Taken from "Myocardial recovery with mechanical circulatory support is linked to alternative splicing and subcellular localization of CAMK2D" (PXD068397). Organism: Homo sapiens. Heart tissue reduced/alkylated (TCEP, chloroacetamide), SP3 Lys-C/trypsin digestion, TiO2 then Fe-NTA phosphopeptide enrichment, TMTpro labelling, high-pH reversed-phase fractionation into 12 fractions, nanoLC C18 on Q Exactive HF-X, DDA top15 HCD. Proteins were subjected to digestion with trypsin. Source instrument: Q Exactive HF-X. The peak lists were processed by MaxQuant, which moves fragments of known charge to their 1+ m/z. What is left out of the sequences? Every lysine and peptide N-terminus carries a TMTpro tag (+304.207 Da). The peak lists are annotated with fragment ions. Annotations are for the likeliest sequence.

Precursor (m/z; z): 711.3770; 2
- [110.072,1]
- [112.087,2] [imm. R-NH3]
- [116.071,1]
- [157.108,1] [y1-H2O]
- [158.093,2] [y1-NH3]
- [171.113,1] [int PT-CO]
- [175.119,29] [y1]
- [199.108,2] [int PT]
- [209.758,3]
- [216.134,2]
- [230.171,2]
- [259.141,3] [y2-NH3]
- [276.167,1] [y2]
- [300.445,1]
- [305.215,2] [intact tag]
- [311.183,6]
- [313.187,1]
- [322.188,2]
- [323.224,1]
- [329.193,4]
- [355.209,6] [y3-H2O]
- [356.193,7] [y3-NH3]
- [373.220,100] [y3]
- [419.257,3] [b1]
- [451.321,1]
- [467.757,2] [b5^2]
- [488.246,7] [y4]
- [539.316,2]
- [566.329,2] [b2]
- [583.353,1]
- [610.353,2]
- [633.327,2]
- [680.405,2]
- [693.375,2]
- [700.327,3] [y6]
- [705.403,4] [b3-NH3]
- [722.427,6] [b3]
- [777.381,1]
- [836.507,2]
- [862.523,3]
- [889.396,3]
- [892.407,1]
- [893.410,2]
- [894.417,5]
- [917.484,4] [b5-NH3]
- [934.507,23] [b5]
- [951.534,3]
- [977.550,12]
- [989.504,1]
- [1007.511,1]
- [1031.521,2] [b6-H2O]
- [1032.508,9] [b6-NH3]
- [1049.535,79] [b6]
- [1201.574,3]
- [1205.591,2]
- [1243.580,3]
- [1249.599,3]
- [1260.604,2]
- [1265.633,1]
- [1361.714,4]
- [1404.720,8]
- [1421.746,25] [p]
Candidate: NFRPDDPTR (almost certain, 99%)
PTMs: only the fixed ones; Molecular formula: C55[13C]7H97N17[15N]2O19; Theoretical neutral mass: 1420.7384 Da; Precursor mass error: +0.8 ppm; Backbone bonds with an ion: 7 of 8; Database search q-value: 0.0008; Species: Homo sapiens; Observed mass: 1420.739 Da